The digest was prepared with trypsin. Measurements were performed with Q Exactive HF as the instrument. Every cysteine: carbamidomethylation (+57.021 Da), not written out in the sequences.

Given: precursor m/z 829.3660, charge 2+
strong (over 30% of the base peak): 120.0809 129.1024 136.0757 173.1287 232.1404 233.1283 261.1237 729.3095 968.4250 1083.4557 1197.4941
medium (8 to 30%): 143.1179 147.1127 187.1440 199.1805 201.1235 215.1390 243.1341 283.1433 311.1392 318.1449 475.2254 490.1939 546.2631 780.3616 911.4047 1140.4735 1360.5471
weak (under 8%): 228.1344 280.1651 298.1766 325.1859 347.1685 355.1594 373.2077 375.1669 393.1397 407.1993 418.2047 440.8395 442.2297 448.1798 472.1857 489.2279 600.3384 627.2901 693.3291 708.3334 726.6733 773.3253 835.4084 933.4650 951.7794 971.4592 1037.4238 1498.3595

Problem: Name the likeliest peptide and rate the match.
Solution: LSPYGGN(+0.98)GMSFAGADGR 99%

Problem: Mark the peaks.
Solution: imm. Y (136.0757), y13 (1197.4941), int PY-CO (233.1283), y2 (232.1404), imm. F (120.0809), y15 2+ (729.3095), y10 (968.4250), y11 (1083.4557), a2 (173.1287), int PY (261.1237), b2 (201.1235), y5 (475.2254), y14 (1360.5471), y12 (1140.4735), y8 (780.3616), int PYGGN(+0.98) (490.1939), int PYG (318.1449), y9 (911.4047), y6 (546.2631), int PYGG (375.1669), y7 (693.3291), int YGGN(+0.98) (393.1397), b3-H2O (280.1651), y3 (347.1685), y4 (418.2047), b3 (298.1766)

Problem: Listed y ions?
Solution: y2, y3, y4, y5, y6, y7, y8, y9, y10, y11, y12, y13, y14 and y15.

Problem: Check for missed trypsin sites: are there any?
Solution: None were missed.

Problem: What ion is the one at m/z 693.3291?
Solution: At m/z 693.3291 the ion is y7, which denotes the last 7 residues (FAGADGR), charge 1+.